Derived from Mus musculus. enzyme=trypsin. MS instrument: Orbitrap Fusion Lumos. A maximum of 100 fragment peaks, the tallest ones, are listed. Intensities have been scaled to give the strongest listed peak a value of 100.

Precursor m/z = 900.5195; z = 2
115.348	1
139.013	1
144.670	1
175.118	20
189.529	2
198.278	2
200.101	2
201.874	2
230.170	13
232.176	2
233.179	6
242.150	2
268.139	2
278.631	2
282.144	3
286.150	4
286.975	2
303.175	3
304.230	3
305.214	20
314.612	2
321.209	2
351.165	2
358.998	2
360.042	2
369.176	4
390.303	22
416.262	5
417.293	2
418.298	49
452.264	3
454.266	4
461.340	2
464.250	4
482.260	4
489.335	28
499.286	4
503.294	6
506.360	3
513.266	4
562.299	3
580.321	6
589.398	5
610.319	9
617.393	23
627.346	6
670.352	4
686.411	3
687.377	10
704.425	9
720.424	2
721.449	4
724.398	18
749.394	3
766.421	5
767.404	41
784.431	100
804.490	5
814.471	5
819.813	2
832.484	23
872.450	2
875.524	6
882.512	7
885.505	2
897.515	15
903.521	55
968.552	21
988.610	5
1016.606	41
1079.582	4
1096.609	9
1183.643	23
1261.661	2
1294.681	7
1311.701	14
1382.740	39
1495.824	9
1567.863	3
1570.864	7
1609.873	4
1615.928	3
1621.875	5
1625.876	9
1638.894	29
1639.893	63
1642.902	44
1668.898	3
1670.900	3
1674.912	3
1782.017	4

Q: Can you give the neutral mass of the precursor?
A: (m/z − 1.00728) × 2 = 1799.024 Da.

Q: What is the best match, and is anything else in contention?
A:
* (+304.21)-LAQSQALPPSSLQR: 0.99

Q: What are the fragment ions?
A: y1 (175.118); internal AQ (200.101); internal LQ (242.150); internal PPS (282.144); y2-NH3 (286.150); y2 (303.175); tag ion (305.214); internal PPSS (369.176); a1 (390.303); y3 (416.262); b1 (418.298); a2 (461.340); internal PPSSL (482.260); b2 (489.335); y4 (503.294); internal PSSLQ (513.266); a3 (589.398); internal PPSSLQ (610.319); b3 (617.393); y6-NH3 (670.352); b4-H2O (686.411); y6 (687.377); b4 (704.425); y7-H2O (766.421); y7-NH3 (767.404); y7 (784.431); a5 (804.490); b5-H2O (814.471); b5 (832.484); a6 (875.524); b6-H2O (885.505); y8 (897.515); b6 (903.521); y9 (968.552); a7 (988.610); b7 (1016.606); y10-NH3 (1079.582); y10 (1096.609); y11 (1183.643); y12-NH3 (1294.681); y12 (1311.701); y13 (1382.740)

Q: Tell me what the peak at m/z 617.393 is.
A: The ion at m/z 617.393 is b3, corresponding to the first 3 residues (LAQ), charge 1+.

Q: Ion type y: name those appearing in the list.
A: y1, y2, y3, y4, y6, y7, y8, y9, y10, y11, y12 and y13.

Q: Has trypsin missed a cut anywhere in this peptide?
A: There are none.

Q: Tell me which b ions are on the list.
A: b1, b2, b3, b4, b5, b6 and b7.